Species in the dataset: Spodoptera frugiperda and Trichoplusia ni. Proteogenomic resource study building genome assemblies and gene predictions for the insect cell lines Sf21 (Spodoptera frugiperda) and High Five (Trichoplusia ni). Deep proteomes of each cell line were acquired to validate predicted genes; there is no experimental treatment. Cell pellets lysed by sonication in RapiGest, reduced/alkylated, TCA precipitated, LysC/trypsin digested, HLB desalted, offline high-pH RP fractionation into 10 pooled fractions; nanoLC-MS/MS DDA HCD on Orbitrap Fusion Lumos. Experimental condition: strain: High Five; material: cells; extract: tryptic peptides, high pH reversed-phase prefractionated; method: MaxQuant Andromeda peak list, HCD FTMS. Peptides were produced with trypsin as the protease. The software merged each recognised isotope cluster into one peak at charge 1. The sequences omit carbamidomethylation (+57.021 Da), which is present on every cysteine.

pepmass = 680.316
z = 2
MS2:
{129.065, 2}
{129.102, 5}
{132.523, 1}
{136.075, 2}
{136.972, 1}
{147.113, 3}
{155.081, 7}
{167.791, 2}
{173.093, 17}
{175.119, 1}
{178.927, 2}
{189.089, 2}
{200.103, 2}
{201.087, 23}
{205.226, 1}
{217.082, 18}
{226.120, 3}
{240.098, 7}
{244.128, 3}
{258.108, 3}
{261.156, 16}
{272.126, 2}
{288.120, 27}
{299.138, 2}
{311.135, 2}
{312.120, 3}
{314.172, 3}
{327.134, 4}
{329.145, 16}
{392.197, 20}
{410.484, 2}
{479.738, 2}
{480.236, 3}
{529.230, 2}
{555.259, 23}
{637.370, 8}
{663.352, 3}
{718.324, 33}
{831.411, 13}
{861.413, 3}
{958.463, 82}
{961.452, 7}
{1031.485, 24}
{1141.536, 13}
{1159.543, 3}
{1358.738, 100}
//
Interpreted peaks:
  147.113 y1
  261.156 y2
  392.197 y3
  555.259 y4
  718.324 y5
  831.411 y6
  1031.485 y8
  1159.543 y9
  201.087 b2
  329.145 b3
  529.230 b5
  129.102 y1-H2O
  244.128 y2-NH3
  1141.536 y9-H2O
  311.135 b3-H2O
  312.120 b3-NH3
  173.093 a2
  200.103 internal-QA
  240.098 internal-EQ-H2O
  258.108 internal-EQ
  299.138 internal-YY-CO
  314.172 internal-AEI
  327.134 internal-YY
  136.075 Y immonium
Interpretation: AEQAEIYYMNK (99%)
Mods: none
Cleavages seen: 8 of 10
Order not fixed by the main ion series: A1-E2, A4-E5